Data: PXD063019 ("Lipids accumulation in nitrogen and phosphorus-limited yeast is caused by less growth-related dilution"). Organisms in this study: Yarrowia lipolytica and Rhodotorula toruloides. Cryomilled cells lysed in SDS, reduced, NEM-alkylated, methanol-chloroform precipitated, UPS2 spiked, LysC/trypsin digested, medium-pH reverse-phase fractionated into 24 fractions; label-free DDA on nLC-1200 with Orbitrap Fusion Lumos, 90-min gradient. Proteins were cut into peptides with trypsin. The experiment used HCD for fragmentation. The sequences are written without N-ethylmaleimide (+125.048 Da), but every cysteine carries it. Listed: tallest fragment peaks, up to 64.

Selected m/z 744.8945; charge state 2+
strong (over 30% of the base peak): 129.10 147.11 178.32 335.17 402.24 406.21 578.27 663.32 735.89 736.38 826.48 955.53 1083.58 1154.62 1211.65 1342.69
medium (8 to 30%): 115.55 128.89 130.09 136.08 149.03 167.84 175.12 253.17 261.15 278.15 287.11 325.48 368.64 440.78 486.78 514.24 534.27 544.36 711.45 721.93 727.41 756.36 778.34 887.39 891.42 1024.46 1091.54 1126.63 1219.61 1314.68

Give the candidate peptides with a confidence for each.
1) IRQSLLDEQAGMK | 99%

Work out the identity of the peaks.
826.48 = b(7), 1342.69 = b(12), 663.32 = y(6), 147.11 = y(1), 1211.65 = b(11), 335.17 = y(3), 1083.58 = b(9), 735.89 = parent-H2O 2+, 129.10 = y(1)-H2O, 1154.62 = b(10), 955.53 = b(8), 406.21 = y(4), 736.38 = parent-NH3 2+, 130.09 = y(1)-NH3, 1126.63 = a(10), 778.34 = y(7), 253.17 = b(2)-NH3, 1219.61 = y(11), 278.15 = y(2), 711.45 = b(6), 1314.68 = a(12), 534.27 = y(5), 891.42 = y(8), 1091.54 = y(10)